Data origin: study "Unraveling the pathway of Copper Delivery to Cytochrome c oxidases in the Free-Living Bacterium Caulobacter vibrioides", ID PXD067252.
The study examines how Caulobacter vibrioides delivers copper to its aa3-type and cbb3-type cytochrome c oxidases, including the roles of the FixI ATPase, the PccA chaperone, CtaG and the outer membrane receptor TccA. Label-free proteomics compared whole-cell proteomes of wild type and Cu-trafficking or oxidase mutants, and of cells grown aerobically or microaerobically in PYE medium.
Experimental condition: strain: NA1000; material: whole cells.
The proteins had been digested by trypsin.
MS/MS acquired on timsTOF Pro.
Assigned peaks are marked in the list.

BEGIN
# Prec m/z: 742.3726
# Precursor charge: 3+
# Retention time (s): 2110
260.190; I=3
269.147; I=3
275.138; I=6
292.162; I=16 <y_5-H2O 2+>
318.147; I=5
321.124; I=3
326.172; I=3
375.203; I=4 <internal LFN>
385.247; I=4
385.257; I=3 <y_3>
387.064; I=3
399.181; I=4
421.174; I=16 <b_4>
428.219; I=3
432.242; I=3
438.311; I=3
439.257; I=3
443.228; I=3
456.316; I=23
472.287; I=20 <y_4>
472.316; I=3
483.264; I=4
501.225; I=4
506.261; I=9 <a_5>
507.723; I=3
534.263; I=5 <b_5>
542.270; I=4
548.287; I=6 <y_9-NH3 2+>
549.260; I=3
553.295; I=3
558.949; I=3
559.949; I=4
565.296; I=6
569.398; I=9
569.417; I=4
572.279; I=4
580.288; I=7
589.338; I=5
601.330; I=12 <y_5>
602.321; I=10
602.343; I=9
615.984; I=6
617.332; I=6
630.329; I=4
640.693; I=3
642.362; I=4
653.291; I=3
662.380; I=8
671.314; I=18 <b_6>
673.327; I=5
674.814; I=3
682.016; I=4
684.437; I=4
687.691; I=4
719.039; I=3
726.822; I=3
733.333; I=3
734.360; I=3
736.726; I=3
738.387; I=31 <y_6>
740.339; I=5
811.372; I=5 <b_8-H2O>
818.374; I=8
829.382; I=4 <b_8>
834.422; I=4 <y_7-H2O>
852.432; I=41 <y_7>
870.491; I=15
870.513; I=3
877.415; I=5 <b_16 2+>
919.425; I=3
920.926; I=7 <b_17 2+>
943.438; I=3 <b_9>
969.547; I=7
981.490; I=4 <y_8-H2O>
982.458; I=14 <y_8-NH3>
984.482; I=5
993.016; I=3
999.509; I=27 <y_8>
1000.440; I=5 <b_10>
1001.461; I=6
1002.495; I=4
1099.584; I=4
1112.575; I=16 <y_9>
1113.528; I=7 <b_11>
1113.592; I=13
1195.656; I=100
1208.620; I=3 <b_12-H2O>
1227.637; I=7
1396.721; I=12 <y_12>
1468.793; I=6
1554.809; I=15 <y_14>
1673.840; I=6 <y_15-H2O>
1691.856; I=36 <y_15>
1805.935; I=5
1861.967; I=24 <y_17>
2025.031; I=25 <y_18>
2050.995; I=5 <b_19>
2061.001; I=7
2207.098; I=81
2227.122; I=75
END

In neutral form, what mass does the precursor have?
Computed: 2224.096 Da. Method: (m/z − 1.00728) × 3.

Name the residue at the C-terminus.
Arginine, symbol R.

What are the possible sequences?
EAYGIHASNGILFNHESPLR
Assignment confidence: secure

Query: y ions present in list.
y3, y4, y5, y6, y7, y8, y9, y12, y14, y15, y17 and y18.